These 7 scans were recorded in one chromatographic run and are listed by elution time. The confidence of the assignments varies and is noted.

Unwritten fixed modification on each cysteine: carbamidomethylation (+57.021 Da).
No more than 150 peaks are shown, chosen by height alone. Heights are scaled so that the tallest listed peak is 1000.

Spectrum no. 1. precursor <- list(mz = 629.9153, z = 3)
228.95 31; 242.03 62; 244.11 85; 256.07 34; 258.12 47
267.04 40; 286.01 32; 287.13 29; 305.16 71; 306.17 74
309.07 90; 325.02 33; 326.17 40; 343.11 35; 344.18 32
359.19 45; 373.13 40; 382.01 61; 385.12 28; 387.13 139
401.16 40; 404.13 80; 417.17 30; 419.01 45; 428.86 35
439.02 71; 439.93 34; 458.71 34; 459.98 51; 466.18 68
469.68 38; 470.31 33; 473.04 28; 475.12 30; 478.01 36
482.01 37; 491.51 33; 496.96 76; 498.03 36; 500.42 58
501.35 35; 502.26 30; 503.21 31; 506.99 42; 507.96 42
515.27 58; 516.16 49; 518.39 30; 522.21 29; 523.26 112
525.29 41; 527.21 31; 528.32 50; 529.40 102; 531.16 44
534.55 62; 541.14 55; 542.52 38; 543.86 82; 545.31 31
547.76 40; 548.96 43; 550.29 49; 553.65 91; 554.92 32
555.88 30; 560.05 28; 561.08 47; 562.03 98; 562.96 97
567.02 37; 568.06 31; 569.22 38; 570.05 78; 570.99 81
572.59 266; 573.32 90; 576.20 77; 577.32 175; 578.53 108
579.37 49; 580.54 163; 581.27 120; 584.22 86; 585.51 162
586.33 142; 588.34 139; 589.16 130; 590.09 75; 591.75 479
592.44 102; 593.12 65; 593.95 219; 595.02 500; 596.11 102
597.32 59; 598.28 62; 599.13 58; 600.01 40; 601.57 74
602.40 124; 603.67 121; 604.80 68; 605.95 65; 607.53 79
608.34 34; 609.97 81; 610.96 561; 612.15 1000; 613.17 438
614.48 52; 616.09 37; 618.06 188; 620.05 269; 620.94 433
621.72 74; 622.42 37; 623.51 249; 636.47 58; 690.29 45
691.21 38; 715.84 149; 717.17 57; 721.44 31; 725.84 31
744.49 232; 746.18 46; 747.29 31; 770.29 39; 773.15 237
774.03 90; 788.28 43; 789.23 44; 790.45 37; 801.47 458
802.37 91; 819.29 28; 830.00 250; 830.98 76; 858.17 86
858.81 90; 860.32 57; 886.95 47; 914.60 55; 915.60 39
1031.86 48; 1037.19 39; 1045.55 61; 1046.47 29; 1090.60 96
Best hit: GGGGGGGGCFSCGESGHFSR at M+1 99%
Formula: C74H107N27O28S2; Order not shown by the fragments: C9-G13, S15-R20
Labelled peaks:
m/z 690.29: y6
m/z 819.29: y7
m/z 715.84: y12^2
m/z 744.49: y13^2
m/z 773.15: y14^2
m/z 801.47: y15^2
m/z 830.00: y16^2
m/z 858.81: y17^2
m/z 591.75: y18^3
m/z 610.96: y19^3
m/z 343.11: b6
m/z 244.11: y2-H2O

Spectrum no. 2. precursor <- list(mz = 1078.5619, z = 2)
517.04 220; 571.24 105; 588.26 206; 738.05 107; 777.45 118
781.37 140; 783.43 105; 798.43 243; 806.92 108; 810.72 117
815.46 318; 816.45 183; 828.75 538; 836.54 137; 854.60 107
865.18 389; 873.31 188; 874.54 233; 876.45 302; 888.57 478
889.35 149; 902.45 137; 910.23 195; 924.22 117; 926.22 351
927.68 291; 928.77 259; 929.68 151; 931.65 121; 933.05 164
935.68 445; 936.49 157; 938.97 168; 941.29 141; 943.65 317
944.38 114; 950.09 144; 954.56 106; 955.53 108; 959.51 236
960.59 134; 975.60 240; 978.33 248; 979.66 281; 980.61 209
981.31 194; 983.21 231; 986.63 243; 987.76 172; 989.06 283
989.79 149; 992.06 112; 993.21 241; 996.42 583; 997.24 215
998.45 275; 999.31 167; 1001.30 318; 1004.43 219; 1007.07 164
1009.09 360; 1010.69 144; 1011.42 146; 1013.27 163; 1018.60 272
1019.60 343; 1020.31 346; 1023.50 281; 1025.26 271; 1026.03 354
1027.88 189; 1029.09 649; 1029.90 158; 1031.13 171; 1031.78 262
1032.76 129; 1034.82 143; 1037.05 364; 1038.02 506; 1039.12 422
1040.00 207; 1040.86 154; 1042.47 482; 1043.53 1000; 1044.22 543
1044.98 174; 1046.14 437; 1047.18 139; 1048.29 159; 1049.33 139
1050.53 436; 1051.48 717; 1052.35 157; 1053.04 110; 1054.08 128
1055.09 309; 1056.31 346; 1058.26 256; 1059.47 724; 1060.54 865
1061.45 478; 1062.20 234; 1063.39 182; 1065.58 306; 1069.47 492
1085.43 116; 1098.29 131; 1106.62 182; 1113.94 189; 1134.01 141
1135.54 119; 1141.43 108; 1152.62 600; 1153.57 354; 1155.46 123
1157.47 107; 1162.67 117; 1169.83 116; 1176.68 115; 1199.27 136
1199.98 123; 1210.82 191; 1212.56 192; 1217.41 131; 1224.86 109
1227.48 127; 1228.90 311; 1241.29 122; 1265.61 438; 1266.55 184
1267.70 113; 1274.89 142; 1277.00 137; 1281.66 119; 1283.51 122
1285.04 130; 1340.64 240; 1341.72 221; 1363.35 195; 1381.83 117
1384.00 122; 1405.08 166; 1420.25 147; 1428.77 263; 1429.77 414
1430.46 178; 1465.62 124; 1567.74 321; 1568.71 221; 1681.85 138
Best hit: GLDVDNLYISHIQVNQAQK at M+1 90%; GLDVDN[+0.9840]LYISHIQVNQAQK 10%
The 1 Da shift has two readings: isotope or deamidation.
Formula: C94H151N27O31; Order not shown by the fragments: G1-D3, V4-D5, N6-L7, Q13-V14, Q16-K19
Labelled peaks for the leading candidate:
m/z 588.26: y5
m/z 815.46: y7
m/z 1065.58: y9
m/z 1152.62: y10
m/z 1265.61: y11
m/z 1428.77: y12
m/z 828.75: y14^2
m/z 935.68: y16^2
m/z 1227.48: b11
m/z 1340.64: b12
m/z 1567.74: b14
m/z 1681.85: b15
m/z 873.31: b8-NH3
m/z 1069.47: p-H2O^2
m/z 816.45: y7 13C
m/z 1153.57: y10 13C
m/z 1266.55: y11 13C
m/z 1341.72: b12 13C
m/z 1568.71: b14 13C

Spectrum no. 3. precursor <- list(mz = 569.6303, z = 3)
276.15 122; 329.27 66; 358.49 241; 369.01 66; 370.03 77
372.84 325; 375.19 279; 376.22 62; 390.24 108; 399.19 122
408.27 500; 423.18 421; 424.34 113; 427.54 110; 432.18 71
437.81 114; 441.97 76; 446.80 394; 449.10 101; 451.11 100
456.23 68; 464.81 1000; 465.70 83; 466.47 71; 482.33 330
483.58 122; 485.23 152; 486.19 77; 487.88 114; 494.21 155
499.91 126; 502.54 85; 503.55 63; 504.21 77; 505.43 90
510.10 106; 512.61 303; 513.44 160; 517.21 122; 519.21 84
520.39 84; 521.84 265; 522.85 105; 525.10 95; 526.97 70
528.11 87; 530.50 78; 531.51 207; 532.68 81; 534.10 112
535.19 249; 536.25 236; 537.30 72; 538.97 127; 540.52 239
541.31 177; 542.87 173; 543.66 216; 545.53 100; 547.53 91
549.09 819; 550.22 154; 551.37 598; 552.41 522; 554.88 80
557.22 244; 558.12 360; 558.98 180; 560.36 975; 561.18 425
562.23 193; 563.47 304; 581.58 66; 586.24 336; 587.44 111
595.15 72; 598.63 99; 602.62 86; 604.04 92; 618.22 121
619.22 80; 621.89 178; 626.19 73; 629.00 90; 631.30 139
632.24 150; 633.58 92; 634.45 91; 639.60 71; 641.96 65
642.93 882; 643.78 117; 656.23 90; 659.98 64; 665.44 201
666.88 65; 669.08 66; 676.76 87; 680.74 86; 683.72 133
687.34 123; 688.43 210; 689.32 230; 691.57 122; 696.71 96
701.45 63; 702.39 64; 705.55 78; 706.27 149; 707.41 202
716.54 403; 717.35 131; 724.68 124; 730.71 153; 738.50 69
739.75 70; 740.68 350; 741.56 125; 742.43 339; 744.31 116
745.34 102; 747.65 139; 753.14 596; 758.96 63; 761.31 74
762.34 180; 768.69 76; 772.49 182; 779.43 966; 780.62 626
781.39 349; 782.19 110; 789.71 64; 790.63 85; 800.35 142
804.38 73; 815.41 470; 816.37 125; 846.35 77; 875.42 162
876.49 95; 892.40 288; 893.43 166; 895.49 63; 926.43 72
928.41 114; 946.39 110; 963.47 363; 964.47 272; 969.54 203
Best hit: KAN[+0.9840]GQMLAINEIFEK 90%
Formula: C75H123N19O24S; Error: -1.1 ppm; Order not shown by the fragments: K1-M6, E14-K15
Labelled peaks:
m/z 276.15: y2
m/z 423.18: y3
m/z 665.44: y5
m/z 779.43: y6
m/z 892.40: y7
m/z 446.80: y7^2
m/z 963.47: y8
m/z 482.33: y8^2
m/z 538.97: y9^2
m/z 631.30: b6
m/z 744.31: b7
m/z 372.84: b7^2
m/z 815.41: b8
m/z 408.27: b8^2
m/z 928.41: b9
m/z 464.81: b9^2
m/z 521.84: b10^2
m/z 586.24: b11^2
m/z 642.93: b12^2
m/z 716.54: b13^2
m/z 424.34: y3 13C
m/z 780.62: y6 13C
m/z 816.37: b8 13C
m/z 893.43: y7 13C
m/z 964.47: y8 13C

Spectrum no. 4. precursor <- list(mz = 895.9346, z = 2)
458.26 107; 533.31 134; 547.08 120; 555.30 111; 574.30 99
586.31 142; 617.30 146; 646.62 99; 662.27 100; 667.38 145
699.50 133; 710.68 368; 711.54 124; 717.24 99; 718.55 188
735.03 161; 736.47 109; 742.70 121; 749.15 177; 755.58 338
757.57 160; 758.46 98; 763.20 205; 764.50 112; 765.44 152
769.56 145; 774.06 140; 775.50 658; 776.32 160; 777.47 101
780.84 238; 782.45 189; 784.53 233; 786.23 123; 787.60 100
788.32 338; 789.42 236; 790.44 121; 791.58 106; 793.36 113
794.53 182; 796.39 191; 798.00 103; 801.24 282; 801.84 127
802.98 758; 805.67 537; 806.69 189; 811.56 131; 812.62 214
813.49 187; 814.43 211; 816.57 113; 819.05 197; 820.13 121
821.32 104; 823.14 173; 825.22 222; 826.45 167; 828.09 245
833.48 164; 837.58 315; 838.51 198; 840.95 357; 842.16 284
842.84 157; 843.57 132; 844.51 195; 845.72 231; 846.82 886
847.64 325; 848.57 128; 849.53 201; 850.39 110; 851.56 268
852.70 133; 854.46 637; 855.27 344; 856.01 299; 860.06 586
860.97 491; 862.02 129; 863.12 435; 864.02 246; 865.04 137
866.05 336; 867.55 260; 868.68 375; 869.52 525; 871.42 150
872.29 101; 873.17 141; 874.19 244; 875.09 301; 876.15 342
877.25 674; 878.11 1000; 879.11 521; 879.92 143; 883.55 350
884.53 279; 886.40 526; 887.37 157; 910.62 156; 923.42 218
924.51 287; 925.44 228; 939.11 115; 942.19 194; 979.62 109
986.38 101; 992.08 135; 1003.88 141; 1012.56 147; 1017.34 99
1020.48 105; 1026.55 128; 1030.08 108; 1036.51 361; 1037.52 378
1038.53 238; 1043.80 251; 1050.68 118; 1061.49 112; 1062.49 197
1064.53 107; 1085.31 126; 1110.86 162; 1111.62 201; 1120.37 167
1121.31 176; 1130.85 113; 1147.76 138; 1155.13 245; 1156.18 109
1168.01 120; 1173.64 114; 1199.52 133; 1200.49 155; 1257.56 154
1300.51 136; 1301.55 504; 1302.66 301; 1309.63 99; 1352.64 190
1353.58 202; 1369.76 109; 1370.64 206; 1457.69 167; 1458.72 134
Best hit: GQFGVTYLCTEISTGR at M+2 25%; GQ[+0.9840]FGVTYLCTEISTGR at M+1 10%; another sequence or form 65%
The 1 Da shift has two readings: isotope or deamidation.
Labelled peaks for the leading candidate:
m/z 533.31: y5
m/z 662.27: y6
m/z 923.42: y8
m/z 1036.51: y9
m/z 1199.52: y10
m/z 1300.51: y11
m/z 1026.55: b9
m/z 1369.76: b12
m/z 1352.64: b12-NH3

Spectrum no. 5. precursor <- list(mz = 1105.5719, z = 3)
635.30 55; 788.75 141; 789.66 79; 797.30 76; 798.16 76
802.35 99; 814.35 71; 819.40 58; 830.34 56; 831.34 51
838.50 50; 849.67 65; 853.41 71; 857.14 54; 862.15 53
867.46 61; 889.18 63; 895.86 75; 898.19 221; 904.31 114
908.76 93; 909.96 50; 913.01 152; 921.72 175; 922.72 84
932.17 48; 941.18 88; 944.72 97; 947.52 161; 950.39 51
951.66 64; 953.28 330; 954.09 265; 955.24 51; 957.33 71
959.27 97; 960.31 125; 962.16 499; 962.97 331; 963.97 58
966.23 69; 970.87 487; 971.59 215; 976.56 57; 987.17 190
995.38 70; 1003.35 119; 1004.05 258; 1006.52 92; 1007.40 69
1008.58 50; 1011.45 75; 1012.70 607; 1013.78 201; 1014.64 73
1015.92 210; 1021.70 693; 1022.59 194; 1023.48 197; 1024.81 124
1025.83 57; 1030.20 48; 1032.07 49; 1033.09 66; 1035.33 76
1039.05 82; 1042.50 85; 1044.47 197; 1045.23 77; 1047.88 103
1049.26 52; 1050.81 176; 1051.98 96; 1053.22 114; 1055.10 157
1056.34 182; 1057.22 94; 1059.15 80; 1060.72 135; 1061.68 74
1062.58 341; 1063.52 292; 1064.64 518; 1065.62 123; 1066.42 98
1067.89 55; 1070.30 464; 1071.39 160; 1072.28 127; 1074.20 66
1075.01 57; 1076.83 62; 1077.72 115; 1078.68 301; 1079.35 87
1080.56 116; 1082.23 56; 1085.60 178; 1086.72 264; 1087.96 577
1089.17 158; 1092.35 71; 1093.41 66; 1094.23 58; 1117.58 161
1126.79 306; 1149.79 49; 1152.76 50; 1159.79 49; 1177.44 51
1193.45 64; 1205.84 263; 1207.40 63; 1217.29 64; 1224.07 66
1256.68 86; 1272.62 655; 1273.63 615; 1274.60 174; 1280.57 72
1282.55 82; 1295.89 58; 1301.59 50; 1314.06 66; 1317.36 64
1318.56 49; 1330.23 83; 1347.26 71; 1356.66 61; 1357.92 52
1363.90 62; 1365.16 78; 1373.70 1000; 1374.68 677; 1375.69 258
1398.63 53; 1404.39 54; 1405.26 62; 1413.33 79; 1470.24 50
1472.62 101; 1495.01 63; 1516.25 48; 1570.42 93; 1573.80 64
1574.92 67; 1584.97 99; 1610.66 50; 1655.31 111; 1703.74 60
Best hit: QPAGPKPGFMVEGTTIETVTPIPYDVVNDLK at M+1 90%
Formula: C150H237N35O47S; Order not shown by the fragments: Q1-M10, V11-T14, I16-E17, P23-Y24, D25-K31
Labelled peaks:
m/z 802.35: y7
m/z 1062.58: y9
m/z 1272.62: y11
m/z 1373.70: y12
m/z 1472.62: y13
m/z 1573.80: y14
m/z 908.76: y16^2
m/z 959.27: y17^2
m/z 1011.45: b10
m/z 921.72: b18^2
m/z 970.87: b19^2
m/z 1021.70: b20^2
m/z 1070.30: b21^2
m/z 1126.79: b22^2
m/z 1256.68: b24^2
m/z 947.52: y8-H2O
m/z 1044.47: y9-H2O
m/z 962.16: b19-H2O^2
m/z 1012.70: b20-H2O^2
m/z 1117.58: b22-H2O^2
m/z 1063.52: y9 13C
m/z 1273.63: y11 13C
m/z 1374.68: y12 13C
m/z 1574.92: y14 13C

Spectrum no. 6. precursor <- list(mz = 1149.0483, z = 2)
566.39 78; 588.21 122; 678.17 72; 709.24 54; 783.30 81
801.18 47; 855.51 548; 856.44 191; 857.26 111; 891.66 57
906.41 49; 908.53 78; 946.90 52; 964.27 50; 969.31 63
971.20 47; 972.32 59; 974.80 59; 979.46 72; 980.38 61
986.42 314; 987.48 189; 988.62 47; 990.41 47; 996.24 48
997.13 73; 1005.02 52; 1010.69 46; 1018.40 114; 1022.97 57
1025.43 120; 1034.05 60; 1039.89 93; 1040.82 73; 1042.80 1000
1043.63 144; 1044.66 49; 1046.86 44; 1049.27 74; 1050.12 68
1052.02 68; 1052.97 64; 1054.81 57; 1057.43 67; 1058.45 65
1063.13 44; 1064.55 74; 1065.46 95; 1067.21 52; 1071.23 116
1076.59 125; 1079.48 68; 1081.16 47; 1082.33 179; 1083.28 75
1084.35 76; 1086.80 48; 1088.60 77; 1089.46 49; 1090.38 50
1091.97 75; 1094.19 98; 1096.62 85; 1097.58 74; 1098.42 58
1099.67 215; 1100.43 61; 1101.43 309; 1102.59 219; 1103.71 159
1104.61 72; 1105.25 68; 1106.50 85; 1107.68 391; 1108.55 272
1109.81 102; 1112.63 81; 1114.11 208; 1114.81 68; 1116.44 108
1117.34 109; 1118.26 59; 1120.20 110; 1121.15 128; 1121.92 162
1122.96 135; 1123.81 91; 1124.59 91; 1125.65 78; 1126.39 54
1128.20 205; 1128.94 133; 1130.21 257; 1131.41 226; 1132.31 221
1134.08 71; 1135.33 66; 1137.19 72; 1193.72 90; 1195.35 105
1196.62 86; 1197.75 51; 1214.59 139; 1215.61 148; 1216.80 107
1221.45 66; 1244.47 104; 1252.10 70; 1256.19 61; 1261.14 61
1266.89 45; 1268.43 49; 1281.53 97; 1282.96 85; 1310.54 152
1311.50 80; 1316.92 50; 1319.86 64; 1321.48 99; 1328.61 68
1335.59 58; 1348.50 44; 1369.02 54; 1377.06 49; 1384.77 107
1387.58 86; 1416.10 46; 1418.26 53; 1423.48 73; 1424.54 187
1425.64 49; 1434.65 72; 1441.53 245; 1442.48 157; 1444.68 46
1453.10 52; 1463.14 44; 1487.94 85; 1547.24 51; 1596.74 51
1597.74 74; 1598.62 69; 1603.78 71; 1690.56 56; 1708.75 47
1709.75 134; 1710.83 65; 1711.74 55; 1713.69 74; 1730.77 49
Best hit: SSDLYQCDLLDMPAVAQLEK at M+1 90%
Formula: C98H158N24O35S2; Order not shown by the fragments: S1-Y5, Q6-D8, P13-V15, A16-K20
Labelled peaks:
m/z 588.21: y5
m/z 855.51: y8
m/z 986.42: y9
m/z 1101.43: y10
m/z 1214.59: y11
m/z 1730.77: y15
m/z 969.31: b8
m/z 1082.33: b9
m/z 1195.35: b10
m/z 1310.54: b11
m/z 1441.53: b12
m/z 1708.75: b15
m/z 1713.69: y15-NH3
m/z 1423.48: b12-H2O
m/z 1424.54: b12-NH3
m/z 856.44: y8 13C
m/z 987.48: y9 13C
m/z 1083.28: b9 13C
m/z 1102.59: y10 13C
m/z 1311.50: b11 13C
m/z 1442.48: b12 13C

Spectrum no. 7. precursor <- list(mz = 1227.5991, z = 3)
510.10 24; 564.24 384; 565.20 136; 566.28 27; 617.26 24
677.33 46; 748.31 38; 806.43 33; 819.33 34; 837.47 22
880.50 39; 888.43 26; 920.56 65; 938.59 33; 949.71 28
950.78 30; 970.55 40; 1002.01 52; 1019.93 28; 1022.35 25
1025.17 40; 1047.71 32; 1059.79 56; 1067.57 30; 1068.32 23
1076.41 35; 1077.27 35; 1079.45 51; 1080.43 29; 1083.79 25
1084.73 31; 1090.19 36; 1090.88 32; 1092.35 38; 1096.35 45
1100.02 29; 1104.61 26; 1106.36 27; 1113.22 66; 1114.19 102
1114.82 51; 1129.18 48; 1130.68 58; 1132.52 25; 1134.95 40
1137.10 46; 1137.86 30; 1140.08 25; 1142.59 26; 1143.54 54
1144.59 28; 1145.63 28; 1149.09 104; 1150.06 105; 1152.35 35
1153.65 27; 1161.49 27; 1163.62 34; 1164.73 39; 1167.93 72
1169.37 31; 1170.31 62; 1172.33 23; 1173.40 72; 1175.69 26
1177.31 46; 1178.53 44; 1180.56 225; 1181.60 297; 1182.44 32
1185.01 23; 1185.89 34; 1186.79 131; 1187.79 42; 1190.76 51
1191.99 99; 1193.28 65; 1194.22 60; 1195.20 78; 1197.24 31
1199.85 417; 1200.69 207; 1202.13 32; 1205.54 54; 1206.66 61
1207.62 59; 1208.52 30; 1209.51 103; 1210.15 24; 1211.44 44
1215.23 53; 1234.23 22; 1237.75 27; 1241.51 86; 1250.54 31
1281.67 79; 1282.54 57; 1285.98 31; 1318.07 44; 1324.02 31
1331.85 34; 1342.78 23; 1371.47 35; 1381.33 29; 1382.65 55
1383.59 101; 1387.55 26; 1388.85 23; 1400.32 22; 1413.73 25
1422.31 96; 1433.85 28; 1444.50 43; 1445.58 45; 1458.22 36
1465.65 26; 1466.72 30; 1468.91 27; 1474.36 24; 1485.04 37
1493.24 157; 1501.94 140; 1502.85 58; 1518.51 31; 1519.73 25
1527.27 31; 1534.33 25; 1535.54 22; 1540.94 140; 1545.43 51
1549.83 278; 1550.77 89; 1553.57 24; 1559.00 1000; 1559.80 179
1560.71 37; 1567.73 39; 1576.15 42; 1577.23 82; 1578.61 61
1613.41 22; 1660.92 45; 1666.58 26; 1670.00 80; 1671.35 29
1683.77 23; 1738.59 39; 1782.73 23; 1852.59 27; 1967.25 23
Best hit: ELVWPELDQLLRDEDDTTGATTPYTAAIPEYR at M+2 85%; another sequence or form 15%
Formula: C163H248N40O57; Order not shown by the fragments: E1-A20, P23-Y24, P29-R32
Labelled peaks:
m/z 564.24: y4
m/z 677.33: y5
m/z 748.31: y6
m/z 819.33: y7
m/z 920.56: y8
m/z 1180.56: y10
m/z 1281.67: y11
m/z 1382.65: y12
m/z 1149.09: b20^2
m/z 1199.85: b21^2
m/z 1501.94: b27^2
m/z 1241.51: b22-H2O^2 or b22-NH3^2
m/z 565.20: y4 13C
m/z 1282.54: y11 13C

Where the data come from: Enzyme: trypsin. Peptides were fragmented with CID. Expect fragment mass errors of up to 0.5 m/z.